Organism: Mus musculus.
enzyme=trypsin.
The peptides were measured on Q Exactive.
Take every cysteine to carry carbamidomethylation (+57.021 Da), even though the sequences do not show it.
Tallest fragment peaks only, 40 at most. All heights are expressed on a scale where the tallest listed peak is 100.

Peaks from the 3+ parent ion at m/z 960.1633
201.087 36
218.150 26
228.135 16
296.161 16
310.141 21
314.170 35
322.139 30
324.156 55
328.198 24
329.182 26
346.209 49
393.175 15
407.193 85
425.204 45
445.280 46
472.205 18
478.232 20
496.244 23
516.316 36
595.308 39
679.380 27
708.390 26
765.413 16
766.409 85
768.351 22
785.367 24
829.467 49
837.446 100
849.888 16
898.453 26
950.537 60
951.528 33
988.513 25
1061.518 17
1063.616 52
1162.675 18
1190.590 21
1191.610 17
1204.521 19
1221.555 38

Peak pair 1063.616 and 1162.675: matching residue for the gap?
They sit 99.059 apart, and that matches valine (V) (residue mass 99.068).

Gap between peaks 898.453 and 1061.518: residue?
Difference 163.065, in line with tyrosine (Y) (residue mass 163.063).

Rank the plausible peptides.
EAILNDEIYCPPETAVLLASYAVQAK
Chance of being right: 0.99
Competing matches: -

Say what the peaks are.
- 837.446: y(8)
- 766.409: y(7)
- 950.537: y(9)
- 324.156: internal PPE
- 1063.616: y(10)
- 829.467: y(16)^2
- 346.209: y(3)
- 445.280: y(4)
- 425.204: internal PPET
- 595.308: internal PPETAV
- 1221.555: b(10)
- 201.087: b(2)
- 516.316: y(5)
- 314.170: b(3)
- 322.139: internal ASY
- 679.380: y(6)
- 898.453: b(8)
- 218.150: y(2)
- 329.182: y(3)-17
- 785.367: b(7)
- 328.198: y(3)-18
- 496.244: internal PPETA
- 768.351: b(7)-17
- 1204.521: b(10)-17
- 472.205: internal LNDE
- 1162.675: y(11)
- 1061.518: b(9)
- 228.135: internal LN
- 296.161: b(3)-18
- 393.175: internal ASYA

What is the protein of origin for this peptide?
Radixin (Rdx, P26043), residues 108 to 133.

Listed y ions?
y2, y3, y4, y5, y6, y7, y8, y9, y10, y11 and y16.

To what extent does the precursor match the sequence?
With a calculated m/z of 960.1563, the error comes to +7.3 ppm.

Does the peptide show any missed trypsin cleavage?
There are none.